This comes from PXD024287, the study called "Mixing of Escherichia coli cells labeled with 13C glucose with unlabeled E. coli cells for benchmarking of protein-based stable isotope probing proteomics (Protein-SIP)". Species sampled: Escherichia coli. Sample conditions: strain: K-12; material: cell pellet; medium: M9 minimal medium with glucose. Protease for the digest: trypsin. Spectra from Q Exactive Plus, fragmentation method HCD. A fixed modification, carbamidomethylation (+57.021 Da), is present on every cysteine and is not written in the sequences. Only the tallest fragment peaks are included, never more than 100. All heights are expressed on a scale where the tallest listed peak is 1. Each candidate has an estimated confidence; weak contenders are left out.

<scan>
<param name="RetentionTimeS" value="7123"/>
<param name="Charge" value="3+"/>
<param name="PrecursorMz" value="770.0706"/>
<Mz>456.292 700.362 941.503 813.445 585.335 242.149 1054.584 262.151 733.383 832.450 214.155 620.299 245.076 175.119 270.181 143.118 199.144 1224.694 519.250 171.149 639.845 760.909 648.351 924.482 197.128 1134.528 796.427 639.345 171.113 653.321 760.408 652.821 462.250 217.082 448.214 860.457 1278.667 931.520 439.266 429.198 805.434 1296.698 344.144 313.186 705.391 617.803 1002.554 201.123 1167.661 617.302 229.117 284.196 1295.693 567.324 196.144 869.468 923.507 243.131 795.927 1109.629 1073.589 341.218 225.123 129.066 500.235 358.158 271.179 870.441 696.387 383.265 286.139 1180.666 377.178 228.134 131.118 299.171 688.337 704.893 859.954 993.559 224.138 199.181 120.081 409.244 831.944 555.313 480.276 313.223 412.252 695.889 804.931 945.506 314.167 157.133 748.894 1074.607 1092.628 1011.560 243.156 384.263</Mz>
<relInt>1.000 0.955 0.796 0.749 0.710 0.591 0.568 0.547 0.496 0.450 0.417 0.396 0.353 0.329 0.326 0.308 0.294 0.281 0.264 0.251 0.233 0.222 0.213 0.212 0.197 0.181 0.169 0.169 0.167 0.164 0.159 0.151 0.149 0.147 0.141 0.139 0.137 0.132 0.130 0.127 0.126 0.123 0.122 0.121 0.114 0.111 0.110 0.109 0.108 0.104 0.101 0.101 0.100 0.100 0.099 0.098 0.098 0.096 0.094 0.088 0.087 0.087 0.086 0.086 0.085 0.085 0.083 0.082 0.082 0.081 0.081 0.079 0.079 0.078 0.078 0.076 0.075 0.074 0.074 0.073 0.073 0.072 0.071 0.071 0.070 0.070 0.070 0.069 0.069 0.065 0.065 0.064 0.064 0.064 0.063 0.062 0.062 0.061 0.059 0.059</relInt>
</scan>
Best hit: DEVADLEAAGIGIIQIDEPALR, confident, 99%
Precursor mass error: -2.5 ppm | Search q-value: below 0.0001 | Taxon: Escherichia coli | Neutral mass: 2307.190 Da | Order not fixed by the main ion series: D1-E2, A4-I11, P19-L21
Peak annotations:
175.119	y1
456.292	y4
585.335	y5
700.362	y6
813.445	y7
941.503	y8
1054.584	y9
1167.661	y10
1224.694	y11
245.076	b2
344.144	b3
271.179	y2-NH3
439.266	y4-NH3
567.324	y5-H2O
924.482	y8-NH3
462.250	y8-H2O 2+
217.082	a2
228.134	int. GIG
242.149	int. AGI
284.196	int. IGI
286.139	int. VAD
299.171	int. AGIG
313.186	int. AAGI
341.218	int. GIGI
358.158	int. DLE
412.252	int. GIIQ
429.198	int. ADLE